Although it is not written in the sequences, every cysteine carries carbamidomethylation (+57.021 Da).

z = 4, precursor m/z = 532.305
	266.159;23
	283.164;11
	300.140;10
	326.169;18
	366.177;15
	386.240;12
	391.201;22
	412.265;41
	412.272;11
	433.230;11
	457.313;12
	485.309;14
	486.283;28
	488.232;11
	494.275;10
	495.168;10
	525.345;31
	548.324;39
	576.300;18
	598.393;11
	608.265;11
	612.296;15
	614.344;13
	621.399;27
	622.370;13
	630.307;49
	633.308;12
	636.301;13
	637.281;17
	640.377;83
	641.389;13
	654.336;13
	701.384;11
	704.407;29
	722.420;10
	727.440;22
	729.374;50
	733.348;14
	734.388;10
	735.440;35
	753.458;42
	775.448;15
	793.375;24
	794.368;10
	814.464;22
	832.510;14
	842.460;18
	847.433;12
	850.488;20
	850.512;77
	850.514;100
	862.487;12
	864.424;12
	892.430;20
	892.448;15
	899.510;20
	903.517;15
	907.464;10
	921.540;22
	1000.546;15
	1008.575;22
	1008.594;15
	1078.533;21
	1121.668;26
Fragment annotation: [(412.265, "y3 +HKK"), (525.345, "y4 +I"), (640.377, "y5 +N[Deamidated]"), (753.458, "y6 +L"), (850.514, "y7 +P"), (921.540, "y8 +A"), (1008.575, "y9 +S"), (1121.668, "y10 +L"), (608.265, "b5"), (793.375, "b7 +GK"), (326.169, "int(PLN[Deamidated])"), (366.177, "int(N[Deamidated]IH)"), (386.240, "int(SGKL)"), (495.168, "int(YDES)"), (704.407, "int(PLN[Deamidated]IHK)")]
Peptide call: IYDESGKLVLSAPLN[Deamidated]IHKK [near certain]
Matched intensity: 35%; Backbone bonds with an ion: 10 of 18; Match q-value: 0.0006; Species: Chryseobacterium nematophagum; Residues the ladder does not order: I1-S5, G6-K7, L8-V9, H17-K19

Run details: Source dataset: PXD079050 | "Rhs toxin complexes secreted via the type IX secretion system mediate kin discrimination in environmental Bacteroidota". The sample is from Chryseobacterium nematophagum. Experimental condition: material: culture supernatant (secreted proteins); genotype: wild type; time: overnight culture; extract: TCA precipitation. Digestion was done with trypsin. Acquisition instrument: timsTOF HT.